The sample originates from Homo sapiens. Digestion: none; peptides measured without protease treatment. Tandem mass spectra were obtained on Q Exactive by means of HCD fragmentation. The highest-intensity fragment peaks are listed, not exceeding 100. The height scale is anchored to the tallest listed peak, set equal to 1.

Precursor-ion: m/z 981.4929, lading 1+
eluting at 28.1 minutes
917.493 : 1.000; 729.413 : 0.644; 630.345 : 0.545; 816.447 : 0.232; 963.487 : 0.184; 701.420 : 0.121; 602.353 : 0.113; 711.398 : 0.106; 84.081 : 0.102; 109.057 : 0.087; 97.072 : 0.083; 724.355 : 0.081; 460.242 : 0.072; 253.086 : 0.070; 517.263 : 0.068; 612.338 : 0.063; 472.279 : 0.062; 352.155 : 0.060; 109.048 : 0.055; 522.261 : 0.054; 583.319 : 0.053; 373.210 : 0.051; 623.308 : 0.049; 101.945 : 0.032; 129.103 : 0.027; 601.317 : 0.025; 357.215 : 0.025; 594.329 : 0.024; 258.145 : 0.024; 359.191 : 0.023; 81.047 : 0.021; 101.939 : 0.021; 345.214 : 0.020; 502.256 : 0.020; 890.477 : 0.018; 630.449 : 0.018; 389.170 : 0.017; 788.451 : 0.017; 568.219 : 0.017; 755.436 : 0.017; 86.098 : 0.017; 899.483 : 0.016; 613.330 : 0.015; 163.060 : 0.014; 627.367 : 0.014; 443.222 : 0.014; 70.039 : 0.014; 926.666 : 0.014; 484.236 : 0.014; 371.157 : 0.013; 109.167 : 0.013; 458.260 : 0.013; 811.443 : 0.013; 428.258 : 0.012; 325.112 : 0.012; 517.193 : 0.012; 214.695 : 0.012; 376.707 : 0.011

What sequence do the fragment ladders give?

With m/z 981.4929 and charge 1+, the precursor has a neutral mass of 980.486 Da.

For the y series, read from the C-terminus and start from water plus a proton (19.018):
y2 253.086: +234.068 = a gap (could be C + M, or M(+15.99) + S, in either order)
y3 352.155: +99.069 = V
y5 522.261: +170.106 = a gap (could be A + V, or G + L/I, in either order)
y6 623.308: +101.047 = T
y7 724.355: +101.047 = T
Step from the final y ion to the whole peptide (MH+): 257.14 = a gap (could be E + K, or R + T, in either order)

Beginning at a proton (1.007), read the b ions from the N-terminus:
b2 258.145: +257.138 = a gap (could be E + K, or R + T, in either order)
b3 359.191: +101.046 = T
b4 460.242: +101.051 = T
b5 517.263: +57.021 = G
b6 630.345: +113.082 = L/I
b7 729.413: +99.068 = V
b8 816.447: +87.034 = S
Delta mass, final b ion to full peptide (MH+ minus water): 147.04 = M(+15.99)

These steps get as far as [257.138 Da]TTGLVSM[+15.9949], leaving the gaps open. Each L may be isoleucine.

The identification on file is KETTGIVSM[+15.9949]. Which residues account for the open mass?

257.138 = KE (calculated 257.138)
Peptide mass: 980.485 Da (calculated).

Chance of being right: 0.99
Matched peaks: 84.081 -> immonium K-17; 86.098 -> immonium L/I; 253.086 -> y2; 258.145 -> b2; 352.155 -> y3; 357.215 -> int GIVS; 359.191 -> b3; 373.210 -> int TTGI; 389.170 -> int ETTG; 458.260 -> y5-64; 460.242 -> b4; 517.263 -> b5; 522.261 -> y5; 602.353 -> a6; 612.338 -> b6-18; 623.308 -> y6; 630.345 -> b6; 701.420 -> a7; 711.398 -> b7-18; 724.355 -> y7; 729.413 -> b7; 788.451 -> a8; 816.447 -> b8; 917.493 -> parent-64; 963.487 -> parent-18